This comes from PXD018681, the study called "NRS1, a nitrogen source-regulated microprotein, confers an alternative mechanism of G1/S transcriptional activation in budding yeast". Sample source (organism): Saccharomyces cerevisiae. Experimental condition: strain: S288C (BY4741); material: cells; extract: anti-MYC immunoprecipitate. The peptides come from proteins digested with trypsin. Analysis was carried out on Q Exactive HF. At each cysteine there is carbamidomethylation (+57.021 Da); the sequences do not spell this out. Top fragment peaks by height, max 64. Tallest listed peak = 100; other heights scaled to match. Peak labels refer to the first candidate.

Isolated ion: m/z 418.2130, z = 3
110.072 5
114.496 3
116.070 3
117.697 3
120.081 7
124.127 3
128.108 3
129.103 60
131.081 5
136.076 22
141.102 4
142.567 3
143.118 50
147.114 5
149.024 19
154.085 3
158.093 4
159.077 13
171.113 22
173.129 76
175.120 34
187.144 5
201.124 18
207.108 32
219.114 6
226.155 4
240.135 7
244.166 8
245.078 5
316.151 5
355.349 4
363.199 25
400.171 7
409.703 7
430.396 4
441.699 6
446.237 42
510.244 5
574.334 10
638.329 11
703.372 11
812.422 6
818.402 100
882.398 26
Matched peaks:
175.12  y1 +R
363.20  y3 +ST
638.33  y5 +KM[+15.9949]
882.40  y7 +DE
441.70  y7++
171.11  b2 +VA
158.09  y1-NH3
446.24  y4-CH4SO
574.33  y5-CH4SO
703.37  y6-CH4SO
818.40  y7-CH4SO
409.70  y7-CH4SO++
240.14  b3-H2O
143.12  a2
316.15  int(SID)
Proposed sequence: VASIDEKM[+15.9949]STR, 99%
Precursor error: +3.4 ppm; Explained intensity: 51%; Stretches of unproven order: V1-A2, S3-I4, D5-E6, K7-M8, S9-T10